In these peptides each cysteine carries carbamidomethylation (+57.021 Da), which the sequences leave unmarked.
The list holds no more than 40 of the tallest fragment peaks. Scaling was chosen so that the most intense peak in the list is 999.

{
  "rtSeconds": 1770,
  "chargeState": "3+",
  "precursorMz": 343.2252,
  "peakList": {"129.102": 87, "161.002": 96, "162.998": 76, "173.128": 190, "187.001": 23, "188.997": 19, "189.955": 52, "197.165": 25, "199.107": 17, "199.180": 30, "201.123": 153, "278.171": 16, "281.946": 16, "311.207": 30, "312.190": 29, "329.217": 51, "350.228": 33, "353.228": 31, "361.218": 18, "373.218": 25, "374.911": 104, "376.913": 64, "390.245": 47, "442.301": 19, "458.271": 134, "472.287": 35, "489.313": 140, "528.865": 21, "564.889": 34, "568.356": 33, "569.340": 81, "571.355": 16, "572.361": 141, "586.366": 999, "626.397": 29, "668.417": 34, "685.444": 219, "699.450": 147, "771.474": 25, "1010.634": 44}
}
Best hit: KSLLPVRSK (confidence 0.99)
Molecular formula: C46H86N14O12
Theoretical neutral mass: 1026.6550 Da
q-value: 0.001
Taxon: Homo sapiens
Measured neutral mass: 1026.654 Da
Order not shown by the fragments: K1-L3, R7-K9
Peak labels: {"586.37": "y5", "173.13": "internal SL-28", "201.12": "internal SL", "699.45": "y6", "489.31": "y4", "129.10": "y1-18", "569.34": "y5-17", "329.22": "b3", "390.25": "y3", "472.29": "y4-17", "350.23": "y6^2", "568.36": "y5-18", "353.23": "internal PVR", "311.21": "b3-18", "312.19": "b3-17", "373.22": "y3-17", "442.30": "b4", "199.11": "b2-17"}

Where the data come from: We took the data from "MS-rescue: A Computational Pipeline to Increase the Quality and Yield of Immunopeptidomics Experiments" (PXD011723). Organism: Homo sapiens. Immunopeptidomics of the Jurkat T-cell leukemia line, in which HLA class I peptides were isolated after cell lysis with different detergents at concentrations above or below their critical micelle concentration. The data serve to test a computational pipeline that refines peptide-spectrum assignment using the HLA allele binding specificities of the cell line. No protease was used to prepare these peptides. Instrument = Orbitrap Fusion Lumos.